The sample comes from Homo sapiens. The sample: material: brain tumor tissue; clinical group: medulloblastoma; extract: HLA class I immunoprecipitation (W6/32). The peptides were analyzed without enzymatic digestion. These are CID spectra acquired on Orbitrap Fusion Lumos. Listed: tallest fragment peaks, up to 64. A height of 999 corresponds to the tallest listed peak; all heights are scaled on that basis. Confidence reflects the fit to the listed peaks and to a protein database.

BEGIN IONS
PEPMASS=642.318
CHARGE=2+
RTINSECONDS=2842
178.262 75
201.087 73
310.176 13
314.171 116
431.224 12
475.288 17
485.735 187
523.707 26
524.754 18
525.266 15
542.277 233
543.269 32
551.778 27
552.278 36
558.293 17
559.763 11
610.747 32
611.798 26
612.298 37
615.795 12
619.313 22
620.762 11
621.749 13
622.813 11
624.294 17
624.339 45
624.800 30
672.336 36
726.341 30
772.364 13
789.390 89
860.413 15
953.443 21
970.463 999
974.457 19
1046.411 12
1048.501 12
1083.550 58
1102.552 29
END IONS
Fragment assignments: y2 = 310.176, y4 = 525.266, y5 = 612.298, y6 = 726.341, y8 = 970.463, y8^2 = 485.735, y9 = 1083.550, y9^2 = 542.277, b2 = 201.087, b3 = 314.171, b5 = 558.293, b6 = 672.336, b8 = 860.413, b9 = 974.457, b10 = 1102.552, b10^2 = 551.778, y8-NH3 = 953.443, b10-NH3^2 = 543.269, internal STNK = 431.224, b10^2 M+1 = 552.278
Candidate peptides:
1. AEIPFNSTNKY - almost certain, 99%
Elemental formula: C58H86N14O19; Calculated mass: 1282.6194 Da; Bonds covered: 8 of 10; Precursor neutral mass: 1282.621 Da; Order not shown by the fragments: A1-E2, P4-F5